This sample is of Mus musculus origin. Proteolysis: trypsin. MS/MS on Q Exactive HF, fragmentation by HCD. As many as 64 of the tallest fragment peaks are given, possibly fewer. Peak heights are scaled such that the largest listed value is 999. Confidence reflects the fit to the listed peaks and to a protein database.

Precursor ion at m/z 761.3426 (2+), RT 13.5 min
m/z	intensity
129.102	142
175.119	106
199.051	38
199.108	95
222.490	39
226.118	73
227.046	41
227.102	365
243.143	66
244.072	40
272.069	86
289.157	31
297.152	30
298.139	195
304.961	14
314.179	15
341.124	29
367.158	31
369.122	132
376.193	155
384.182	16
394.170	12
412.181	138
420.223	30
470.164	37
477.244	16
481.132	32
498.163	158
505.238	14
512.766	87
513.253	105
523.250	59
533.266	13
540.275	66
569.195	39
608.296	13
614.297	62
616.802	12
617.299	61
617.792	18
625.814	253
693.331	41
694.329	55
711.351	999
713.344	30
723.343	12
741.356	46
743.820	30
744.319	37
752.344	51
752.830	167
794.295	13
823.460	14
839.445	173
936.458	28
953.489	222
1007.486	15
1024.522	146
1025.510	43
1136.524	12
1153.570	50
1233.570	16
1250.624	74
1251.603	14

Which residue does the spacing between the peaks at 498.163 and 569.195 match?
The two peaks differ by 71.032; this matches alanine (A), residue mass 71.037.

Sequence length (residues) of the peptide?
Its length is 13 residues.

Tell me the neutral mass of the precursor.
M = (m/z − 1.00728) × 2 = 1520.671 Da.

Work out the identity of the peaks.
175.119 y1, 289.157 y2, 376.193 y3, 513.253 y4, 614.297 y5, 711.351 y6, 839.445 y7, 420.223 y7^2+, 953.489 y8, 477.244 y8^2+, 1024.522 y9, 512.766 y9^2+, 1153.570 y10, 1250.624 y11, 625.814 y11^2+, 272.069 b2, 369.122 b3, 498.163 b4, 569.195 b5, 694.329 y6-NH3, 936.458 y8-NH3, 616.802 y11-H2O^2+, 617.299 y11-NH3^2+, 481.132 b4-NH3, 244.072 a2, 341.124 a3, 752.344 p-H2O^2+, 752.830 p-NH3^2+, 199.108 internal-PT, 227.102 internal-PE, 243.143 internal-NK, 298.139 internal-PEA, 314.179 internal-ANK, 412.181 internal-PEAN, 540.275 internal-PEANK

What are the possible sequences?
C[Carbamidomethyl]Q[Ammonia-loss]PEANKPTHSNR - 0.90

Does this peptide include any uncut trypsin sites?
None present.

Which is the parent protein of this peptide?
La ribonucleoprotein 1B (Larp1b, F6U5V1), residues 308 to 320.

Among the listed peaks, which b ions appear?
b2, b3, b4 and b5.

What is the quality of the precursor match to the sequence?
Using the theoretical m/z of 761.3468, one obtains an error of -5.5 ppm.